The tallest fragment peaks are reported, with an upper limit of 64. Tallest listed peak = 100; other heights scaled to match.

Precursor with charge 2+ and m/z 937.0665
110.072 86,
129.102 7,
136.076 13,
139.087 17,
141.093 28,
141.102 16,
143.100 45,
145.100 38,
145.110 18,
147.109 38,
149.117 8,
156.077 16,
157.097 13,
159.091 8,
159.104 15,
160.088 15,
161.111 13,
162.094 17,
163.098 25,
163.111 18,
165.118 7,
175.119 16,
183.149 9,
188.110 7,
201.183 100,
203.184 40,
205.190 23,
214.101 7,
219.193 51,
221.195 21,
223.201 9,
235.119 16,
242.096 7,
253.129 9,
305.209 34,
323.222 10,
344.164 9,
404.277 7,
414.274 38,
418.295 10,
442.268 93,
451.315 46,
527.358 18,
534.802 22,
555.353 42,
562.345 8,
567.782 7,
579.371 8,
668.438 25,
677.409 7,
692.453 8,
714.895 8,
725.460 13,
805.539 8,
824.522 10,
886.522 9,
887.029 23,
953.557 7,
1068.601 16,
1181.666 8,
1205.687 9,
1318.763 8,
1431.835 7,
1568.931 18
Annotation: 451.315 is y1 +K(itraq8) | 579.371 is y2 +Q | 692.453 is y3 +L | 805.539 is y4 +L | 1205.687 is y8 | 1318.763 is y9 +L | 1431.835 is y10 +L | 442.268 is b1 +(itraq8)-H | 555.353 is b2 +L | 668.438 is b3 +L | 725.460 is b4 +G | 824.522 is b5 +V | 953.557 is b6 +E | 1068.601 is b7 +D | 534.802 is b7++ | 1181.666 is b8 +L | 562.345 is y2-NH3 | 414.274 is a1 | 527.358 is a2 | 110.072 is immonium H | 305.209 is intact tag
Proposed sequence: (itraq8)-HLLGVEDLLQK(itraq8)
Confidence: 0.99
Close rivals: n/a
Modifications: an iTRAQ 8-plex tag on the N-terminus and an iTRAQ 8-plex tag on K11
Monoisotopic mass: 1872.1294 Da
Precursor error: -5.8 ppm
Cleavages seen: 10 of 10
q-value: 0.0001
Protein: Spectrin beta chain, non-erythrocytic 1 (SPTBN1, Q01082)
Location: 559-569
Organism: Homo sapiens
Neutral mass: 1872.118 Da

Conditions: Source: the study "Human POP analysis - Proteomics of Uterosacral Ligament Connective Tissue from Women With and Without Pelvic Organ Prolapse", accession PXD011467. Origin (species): Homo sapiens. Conditions of this sample: material: uterosacral ligament connective tissue. The peptides result from digestion with trypsin. Instrument: Q Exactive.